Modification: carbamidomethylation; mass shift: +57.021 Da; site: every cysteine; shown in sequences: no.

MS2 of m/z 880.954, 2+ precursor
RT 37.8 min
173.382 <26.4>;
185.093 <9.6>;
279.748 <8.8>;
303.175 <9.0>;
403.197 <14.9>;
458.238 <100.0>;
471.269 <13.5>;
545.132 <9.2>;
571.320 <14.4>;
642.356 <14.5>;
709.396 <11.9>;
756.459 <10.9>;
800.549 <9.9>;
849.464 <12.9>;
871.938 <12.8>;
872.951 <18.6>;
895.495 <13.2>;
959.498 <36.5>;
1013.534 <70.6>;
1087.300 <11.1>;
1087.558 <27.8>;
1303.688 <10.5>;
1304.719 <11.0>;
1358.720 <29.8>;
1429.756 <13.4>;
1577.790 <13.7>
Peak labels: 458.238 is y4; 571.320 is y5 +L; 642.356 is y6 +A; 959.498 is y9 +GM[Oxidation]I; 1087.558 is y10 +Q; 1358.720 is y13 +GTL; 1429.756 is y14 +A; 185.093 is b2 +SP; 403.197 is b4 +FA; 1303.688 is b13; 871.938 is precursor-H2O^2+
Candidate peptides: {"SPFAGTLQGM[Oxidation]IALPGER": "99%"}
Modified residues: oxidation on M10 | Elemental formula: C77H125N21O24S | Monoisotopic mass: 1759.8927 Da | Intensity explained: 53% | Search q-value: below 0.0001 | Source protein: [acyl-carrier-protein] S-malonyltransferase (baeC, A0A0D8FSJ5) | Organism: Ferrimicrobium acidiphilum | Precursor neutral mass: 1759.893 Da

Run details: Biological source: Ferrimicrobium acidiphilum DSM 19497. Recorded for this sample: strain: DSM 19497; material: cells. Digestion protease: trypsin. Instrument used: Orbitrap Fusion. Fragmentation used: HCD.